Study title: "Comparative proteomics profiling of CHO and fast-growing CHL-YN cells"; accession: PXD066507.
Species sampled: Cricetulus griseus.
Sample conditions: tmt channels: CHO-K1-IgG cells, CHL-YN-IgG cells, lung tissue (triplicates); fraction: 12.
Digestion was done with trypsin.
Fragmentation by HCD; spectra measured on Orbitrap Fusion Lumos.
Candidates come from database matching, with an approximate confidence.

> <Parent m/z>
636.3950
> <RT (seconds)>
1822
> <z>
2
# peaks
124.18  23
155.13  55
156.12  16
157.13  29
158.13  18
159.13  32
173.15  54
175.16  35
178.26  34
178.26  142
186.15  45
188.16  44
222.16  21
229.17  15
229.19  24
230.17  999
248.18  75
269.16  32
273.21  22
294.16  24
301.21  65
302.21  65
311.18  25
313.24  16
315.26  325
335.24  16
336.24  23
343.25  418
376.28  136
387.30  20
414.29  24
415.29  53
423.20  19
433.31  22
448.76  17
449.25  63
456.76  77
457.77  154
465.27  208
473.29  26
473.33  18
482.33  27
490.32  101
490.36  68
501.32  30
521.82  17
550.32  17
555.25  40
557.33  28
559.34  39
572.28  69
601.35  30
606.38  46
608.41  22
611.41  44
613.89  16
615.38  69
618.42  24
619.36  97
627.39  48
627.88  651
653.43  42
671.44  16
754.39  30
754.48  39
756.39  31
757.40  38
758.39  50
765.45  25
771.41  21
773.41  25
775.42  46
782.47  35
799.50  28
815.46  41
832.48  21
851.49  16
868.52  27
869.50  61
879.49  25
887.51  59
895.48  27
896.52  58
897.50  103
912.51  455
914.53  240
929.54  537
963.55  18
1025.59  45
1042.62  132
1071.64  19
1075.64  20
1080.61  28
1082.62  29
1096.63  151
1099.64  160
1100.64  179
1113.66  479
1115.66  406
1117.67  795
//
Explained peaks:
- 376.28: y1
- 490.32: y2
- 619.36: y3
- 832.48: y5
- 929.54: y6
- 465.27: y6 2+
- 343.25: b1
- 653.43: b4
- 782.47: b5
- 896.52: b6
- 448.76: b6 2+
- 473.29: y2-NH3
- 601.35: y3-H2O
- 815.46: y5-NH3
- 912.51: y6-NH3
- 456.76: y6-NH3 2+
- 765.45: b5-NH3
- 879.49: b6-NH3
- 315.26: a1
- 754.48: a5
- 868.52: a6
- 627.39: p-H2O 2+
- 627.88: p-NH3 2+
- 311.18: internal-PGR
- 230.17: tag ion
Assignment: (+229.16)-LPGRENK(+229.16)
Confidence: 0.98
Elemental formula: C50[13C]8H100N14[15N]2O15 | Error: -0.7 ppm | Share of listed intensity explained: 47% | Backbone bonds with an ion: 5 of 6 | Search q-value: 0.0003 | Precursor neutral mass: 1270.775 Da | Order not shown by the fragments: G3-R4